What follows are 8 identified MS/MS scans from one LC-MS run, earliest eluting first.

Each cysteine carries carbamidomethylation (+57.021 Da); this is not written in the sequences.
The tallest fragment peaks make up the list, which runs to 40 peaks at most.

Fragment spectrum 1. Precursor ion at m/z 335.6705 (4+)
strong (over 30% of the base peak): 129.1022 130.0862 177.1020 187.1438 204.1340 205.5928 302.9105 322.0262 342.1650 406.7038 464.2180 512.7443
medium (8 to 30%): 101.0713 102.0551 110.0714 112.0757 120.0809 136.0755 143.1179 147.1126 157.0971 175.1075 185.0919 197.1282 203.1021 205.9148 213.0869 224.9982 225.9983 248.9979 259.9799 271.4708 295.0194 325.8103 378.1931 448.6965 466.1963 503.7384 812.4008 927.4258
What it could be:
- TTLPDGHREEGK [0.99]
Calculated monoisotopic mass: 1338.6528 Da | Explained intensity: 51% | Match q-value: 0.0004 | Order not shown by the fragments: H7-E10
Labelled peaks:
130.0862,y1-NH3
512.7443,y9^2
129.1022,y1-H2O
464.2180,y8^2
406.7038,y7^2
204.1340,y2
342.1650,y9^3
185.0919,b2-H2O
175.1075,a2
927.4258,y8
812.4008,y7
147.1126,y1
110.0714,imm H
503.7384,y9-H2O^2
213.0869,internal PD
102.0551,imm E
271.4708,y7^3
203.1021,b2
378.1931,y6^2

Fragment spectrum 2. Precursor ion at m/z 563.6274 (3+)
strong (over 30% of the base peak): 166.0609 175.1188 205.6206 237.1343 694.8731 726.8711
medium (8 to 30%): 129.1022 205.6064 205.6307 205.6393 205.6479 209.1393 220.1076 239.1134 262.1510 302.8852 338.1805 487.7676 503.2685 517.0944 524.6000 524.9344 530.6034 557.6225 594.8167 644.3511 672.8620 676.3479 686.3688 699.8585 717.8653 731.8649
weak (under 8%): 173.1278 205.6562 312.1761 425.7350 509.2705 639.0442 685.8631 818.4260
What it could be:
- VHTVVDRPQPM(ox)THR [0.90]
Calculated monoisotopic mass: 1687.8577 Da | Explained intensity: 50% | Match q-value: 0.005 | Order not shown by the fragments: V4-T12
Labelled peaks:
694.8731,y12-CH4SO^2
237.1343,b2
726.8711,y12^2
175.1188,y1
644.3511,y11-CH4SO^2
209.1393,a2
557.6225,parent-H2O^3
676.3479,y11^2
530.6034,y13^3
338.1805,b3
717.8653,y12-H2O^2
818.4260,y7-CH4SO
312.1761,y2

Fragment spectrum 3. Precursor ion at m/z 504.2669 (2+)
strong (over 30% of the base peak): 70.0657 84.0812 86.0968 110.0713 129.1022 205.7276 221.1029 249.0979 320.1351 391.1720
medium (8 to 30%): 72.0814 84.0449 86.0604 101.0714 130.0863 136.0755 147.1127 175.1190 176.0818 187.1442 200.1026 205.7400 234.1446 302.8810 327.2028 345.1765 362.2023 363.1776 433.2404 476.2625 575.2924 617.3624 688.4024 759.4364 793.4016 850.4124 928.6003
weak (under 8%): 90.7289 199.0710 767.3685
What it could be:
- (pyro)-QHAALAAQSK [0.99]
Calculated monoisotopic mass: 1006.5196 Da | Explained intensity: 72% | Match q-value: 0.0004 | Order not shown by the fragments: Q1-H2, L5-A6
Labelled peaks:
249.0979,b2
391.1720,b4
129.1022,y1-H2O
320.1351,b3
86.0968,imm L/I
221.1029,a2
84.0812,imm K-NH3
110.0713,imm H
147.1127,y1
759.4364,y8
234.1446,y2
130.0863,y1-NH3
84.0449,a1
575.2924,b6
101.0714,imm Q
433.2404,y4
617.3624,y6
688.4024,y7
345.1765,y3-NH3
362.2023,y3
327.2028,internal AALA
363.1776,a4
200.1026,internal AQ

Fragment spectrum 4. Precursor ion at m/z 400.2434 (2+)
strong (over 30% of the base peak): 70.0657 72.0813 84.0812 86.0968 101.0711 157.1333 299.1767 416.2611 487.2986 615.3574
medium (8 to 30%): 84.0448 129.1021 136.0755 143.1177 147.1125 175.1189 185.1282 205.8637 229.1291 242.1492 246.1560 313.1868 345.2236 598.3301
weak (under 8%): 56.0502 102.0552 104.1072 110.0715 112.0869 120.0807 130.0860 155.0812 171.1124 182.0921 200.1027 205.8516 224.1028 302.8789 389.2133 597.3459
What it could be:
- ALQAAVAR [0.99]
Calculated monoisotopic mass: 798.4712 Da | Explained intensity: 70% | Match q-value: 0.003 | Order not shown by the fragments: A1-L2
Labelled peaks:
86.0968,imm L/I
157.1333,a2
487.2986,y5
101.0711,imm Q
615.3574,y6
72.0813,imm V
416.2611,y4
175.1189,y1
185.1282,b2
84.0448,imm Q-NH3
246.1560,y2
345.2236,y3
598.3301,y6-NH3
229.1291,y2-NH3
242.1492,internal LQ
313.1868,b3
143.1177,internal AV-CO
200.1027,internal QA
112.0869,imm R-NH3
171.1124,internal AV

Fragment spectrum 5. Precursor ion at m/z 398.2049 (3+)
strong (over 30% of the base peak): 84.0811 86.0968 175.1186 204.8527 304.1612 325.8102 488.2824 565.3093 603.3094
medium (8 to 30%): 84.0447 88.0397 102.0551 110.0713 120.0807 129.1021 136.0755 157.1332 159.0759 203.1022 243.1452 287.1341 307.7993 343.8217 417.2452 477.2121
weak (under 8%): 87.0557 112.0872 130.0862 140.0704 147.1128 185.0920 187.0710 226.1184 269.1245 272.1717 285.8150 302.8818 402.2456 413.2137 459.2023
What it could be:
- NKM(ox)SLDAIER [0.99]
Calculated monoisotopic mass: 1191.5918 Da | Explained intensity: 62% | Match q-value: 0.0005 | Order not shown by the fragments: N1-K2, M3-S4
Labelled peaks:
86.0968,imm L/I
175.1186,y1
603.3094,y5
488.2824,y4
304.1612,y2
84.0811,imm K-NH3
417.2452,y3
88.0397,imm D
477.2121,b4
84.0447,imm E-H2O
102.0551,imm E
287.1341,y2-NH3
159.0759,internal DA-CO
243.1452,b2
112.0872,imm R-NH3
87.0557,a1
226.1184,b2-NH3
413.2137,b4-CH4SO
459.2023,b4-H2O
187.0710,internal DA

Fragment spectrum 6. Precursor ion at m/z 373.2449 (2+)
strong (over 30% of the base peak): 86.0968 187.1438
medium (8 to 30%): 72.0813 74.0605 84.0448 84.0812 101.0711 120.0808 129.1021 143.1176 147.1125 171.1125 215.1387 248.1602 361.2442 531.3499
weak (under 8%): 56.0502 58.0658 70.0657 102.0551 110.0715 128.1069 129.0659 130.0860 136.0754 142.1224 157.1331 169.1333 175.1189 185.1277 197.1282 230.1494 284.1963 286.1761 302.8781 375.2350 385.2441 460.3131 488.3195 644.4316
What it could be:
- TLAVITK [0.99]
Calculated monoisotopic mass: 744.4745 Da | Explained intensity: 83% | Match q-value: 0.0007 | Order not shown by the fragments: none
Labelled peaks:
187.1438,a2
86.0968,imm L/I
248.1602,y2
531.3499,y5
215.1387,b2
74.0605,a1
361.2442,y3
147.1125,y1
72.0813,imm V
129.1021,y1-H2O
171.1125,internal AV
143.1176,internal AV-CO
84.0812,imm K-NH3
284.1963,internal LAV
130.0860,y1-NH3
460.3131,y4
230.1494,y2-H2O
385.2441,b4
185.1277,internal LA
157.1331,internal LA-CO
644.4316,y6
286.1761,b3
197.1282,b2-H2O

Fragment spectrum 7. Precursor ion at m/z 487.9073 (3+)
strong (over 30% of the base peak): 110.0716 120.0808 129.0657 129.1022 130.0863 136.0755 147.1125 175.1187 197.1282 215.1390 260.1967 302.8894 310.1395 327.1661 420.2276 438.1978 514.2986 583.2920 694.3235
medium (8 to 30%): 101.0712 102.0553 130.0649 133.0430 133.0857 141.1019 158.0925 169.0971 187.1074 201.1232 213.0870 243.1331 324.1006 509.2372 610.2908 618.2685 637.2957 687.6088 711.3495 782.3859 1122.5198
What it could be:
- ELPPDQAQYCIK [0.99]
Calculated monoisotopic mass: 1460.6970 Da | Explained intensity: 57% | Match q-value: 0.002 | Order not shown by the fragments: E1-L2, P4-Q6
Labelled peaks:
215.1390,a2
136.0755,imm Y
129.1022,y1-H2O
583.2920,y4
147.1125,y1
310.1395,internal PPD
130.0863,y1-NH3
438.1978,internal PPDQ
420.2276,y3
260.1967,y2
694.3235,y5-NH3
101.0712,imm Q
509.2372,internal PPDQA
102.0553,a1
610.2908,y10^2
711.3495,y5
637.2957,internal PPDQAQ
243.1331,b2
133.0430,imm C(cam)
782.3859,y6
1122.5198,y9

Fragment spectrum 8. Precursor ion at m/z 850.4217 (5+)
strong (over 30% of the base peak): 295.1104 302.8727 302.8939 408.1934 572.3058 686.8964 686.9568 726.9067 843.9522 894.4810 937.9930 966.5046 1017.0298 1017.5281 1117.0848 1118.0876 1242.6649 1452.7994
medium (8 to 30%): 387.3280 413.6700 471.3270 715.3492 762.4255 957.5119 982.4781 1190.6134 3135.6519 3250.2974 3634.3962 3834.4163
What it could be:
- M(ox)FILDKVEGDTCSLNEFSITGSTYAPIGEVQKDDKPVK [0.90]
Calculated monoisotopic mass: 4247.0654 Da | Explained intensity: 58% | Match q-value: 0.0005 | Order not shown by the fragments: M1-F2, L4-E16, S18-I19, P26-I27, G28-D34, K35-K38
Labelled peaks:
966.5046,y18^2
1017.5281,y19^2 iso1
1452.7994,y13
726.9067,y13^2
843.9522,y15^2
1242.6649,y11
1017.0298,y19^2
937.9930,y17^2
408.1934,b3
295.1104,b2
1117.0848,y21^2
894.4810,y16^2
572.3058,b5-CH4SO
762.4255,y14^2
471.3270,y4
1190.6134,y22^2

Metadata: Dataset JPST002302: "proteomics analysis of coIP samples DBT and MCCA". The origin of the sample is Mus musculus. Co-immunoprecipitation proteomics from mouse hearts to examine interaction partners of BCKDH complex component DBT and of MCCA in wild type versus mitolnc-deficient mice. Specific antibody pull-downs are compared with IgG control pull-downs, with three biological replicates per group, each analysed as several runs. Recorded for this sample: treatment: IgG control pull-down. Protease: trypsin. The fragmentation method was HCD, and the measurements were made on Q Exactive.